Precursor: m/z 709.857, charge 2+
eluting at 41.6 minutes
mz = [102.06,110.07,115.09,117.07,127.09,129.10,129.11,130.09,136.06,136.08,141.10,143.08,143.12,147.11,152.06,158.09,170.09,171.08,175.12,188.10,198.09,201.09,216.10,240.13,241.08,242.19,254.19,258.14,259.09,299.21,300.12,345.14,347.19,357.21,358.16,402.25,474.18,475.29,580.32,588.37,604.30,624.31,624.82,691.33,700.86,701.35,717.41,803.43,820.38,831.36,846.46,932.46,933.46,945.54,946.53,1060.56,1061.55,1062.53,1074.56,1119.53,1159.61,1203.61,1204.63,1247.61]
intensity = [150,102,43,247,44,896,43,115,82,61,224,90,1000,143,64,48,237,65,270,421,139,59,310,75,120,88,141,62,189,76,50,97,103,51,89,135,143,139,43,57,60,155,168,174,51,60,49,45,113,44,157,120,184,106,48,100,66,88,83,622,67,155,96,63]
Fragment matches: {"y1 +K": 147.11, "y3 +AE": 347.19, "y4 +K": 475.29, "y5 +I": 588.37, "y6 +E": 717.41, "y7 +E": 846.46, "y9 +EV": 1074.56, "y10 +E": 1203.61, "b2 +(cam)-SA": 216.10, "b3 +E": 345.14, "b4 +E": 474.18, "y1-H2O": 129.10, "y1-NH3": 130.09, "y2-H2O": 258.14, "b2-H2O": 198.09, "a1": 117.07, "a2": 188.10, "int(EEV)": 358.16, "imm. E": 102.06}
Peptide: (cam)-SAEEVEEIKAEK - favoured
Observed mass: 1417.699 Da

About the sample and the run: The study covers Escherichia coli and Homo sapiens. The study presents Orthogonal Organic Phase Separation (OOPS), a method that enriches RNA-binding proteins from the interface of an acid guanidinium-phenol-chloroform extraction, for proteomics. It is applied to human cell lines and E. coli, including UV-crosslinked versus non-crosslinked samples and a cell-cycle arrest model. Sample details: strain: HEK-293; material: cells; method: Q Exactive, data-dependent HCD, unlabeled. Digestion was done with trypsin. How were the ions fragmented? By HCD.